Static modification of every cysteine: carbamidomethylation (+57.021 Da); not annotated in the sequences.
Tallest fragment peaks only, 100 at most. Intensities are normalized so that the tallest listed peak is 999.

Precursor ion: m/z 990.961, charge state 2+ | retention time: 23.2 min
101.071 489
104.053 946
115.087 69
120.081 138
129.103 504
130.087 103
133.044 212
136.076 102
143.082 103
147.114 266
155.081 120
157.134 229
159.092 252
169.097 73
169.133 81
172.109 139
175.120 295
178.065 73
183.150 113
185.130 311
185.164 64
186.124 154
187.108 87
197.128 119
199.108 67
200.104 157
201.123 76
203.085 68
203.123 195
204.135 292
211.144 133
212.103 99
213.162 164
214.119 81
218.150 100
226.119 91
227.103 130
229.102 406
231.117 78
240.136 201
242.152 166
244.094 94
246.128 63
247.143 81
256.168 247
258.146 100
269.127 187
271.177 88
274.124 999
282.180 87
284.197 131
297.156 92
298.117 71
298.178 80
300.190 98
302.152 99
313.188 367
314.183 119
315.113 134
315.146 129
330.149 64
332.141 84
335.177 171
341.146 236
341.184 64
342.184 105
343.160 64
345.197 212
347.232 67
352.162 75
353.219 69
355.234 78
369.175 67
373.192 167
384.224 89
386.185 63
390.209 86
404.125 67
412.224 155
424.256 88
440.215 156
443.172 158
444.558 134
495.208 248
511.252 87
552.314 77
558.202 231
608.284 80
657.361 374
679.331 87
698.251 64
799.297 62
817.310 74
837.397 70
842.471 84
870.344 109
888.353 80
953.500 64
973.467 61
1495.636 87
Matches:
1. AAMVLPGCQDTGTAICMGK (secure, 99%)
Monoisotopic mass: 1979.8937 Da
Explained intensity: 40%
Cleavages seen: 11 of 18
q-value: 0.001
Observed mass: 1979.907 Da
Termini: one end was not made by the enzyme
Ion assignments:
147.114 → y1 +K
204.135 → y2 +G
335.177 → y3 +M
495.208 → y4 +C
608.284 → y5 +I
679.331 → y6 +A
837.397 → y8 +GT
1495.636 → y14
143.082 → b2 +AA
274.124 → b3 +M
373.192 → b4 +V
129.103 → y1-H2O
130.087 → y1-NH3
186.124 → y2-H2O
187.108 → y2-NH3
115.087 → a2
246.128 → a3
345.197 → a4
302.152 → int. AMV
315.113 → int. PGC
404.125 → int. CQD
443.172 → int. PGCQ
558.202 → int. PGCQD
101.071 → Q immonium
104.053 → M immonium
133.044 → C(cam) immonium

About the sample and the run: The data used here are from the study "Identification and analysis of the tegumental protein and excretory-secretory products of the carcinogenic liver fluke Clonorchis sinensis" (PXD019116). Species listed for the study: Rattus norvegicus and Clonorchis sinensis. The sample: time: adult stage. Proteins were proteolysed with trypsin. The instrument was LTQ Orbitrap Elite.